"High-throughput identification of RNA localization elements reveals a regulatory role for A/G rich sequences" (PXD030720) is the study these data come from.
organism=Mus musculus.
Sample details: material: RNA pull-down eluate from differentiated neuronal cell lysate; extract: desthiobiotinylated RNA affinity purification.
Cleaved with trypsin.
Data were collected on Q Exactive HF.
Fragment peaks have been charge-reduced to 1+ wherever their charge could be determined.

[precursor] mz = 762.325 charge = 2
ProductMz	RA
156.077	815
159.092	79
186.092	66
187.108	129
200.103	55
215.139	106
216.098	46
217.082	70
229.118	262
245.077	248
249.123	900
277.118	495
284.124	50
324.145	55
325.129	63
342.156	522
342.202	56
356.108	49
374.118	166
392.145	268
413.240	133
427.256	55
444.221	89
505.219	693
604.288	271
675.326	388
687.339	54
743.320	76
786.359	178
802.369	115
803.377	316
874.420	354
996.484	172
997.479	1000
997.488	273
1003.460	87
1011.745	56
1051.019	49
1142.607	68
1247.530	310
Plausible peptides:
* FEDEEAQAVYWH | very strong
Mods: none; Formula: C70H90N16O23; Intensity explained: 68%; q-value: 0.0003; Protein match: Threonine--tRNA ligase 1, cytoplasmic (Tars1, Q9D0R2); Peptide ends: one end was not made by the enzyme
Peaks accounted for: y1 at 156.077; y2 at 342.156; y3 at 505.219; y4 at 604.288; y5 at 675.326; y6 at 803.377; y7 at 874.420; y8 at 1003.460; y10 at 1247.530; b2 at 277.118; b3 at 392.145; y2-18 at 324.145; y6-17 at 786.359; a2 at 249.123; internal AQ at 200.103; internal ED-28 at 217.082; internal ED at 245.077; internal EDE-18 at 356.108; internal EDE at 374.118; W immonium at 159.092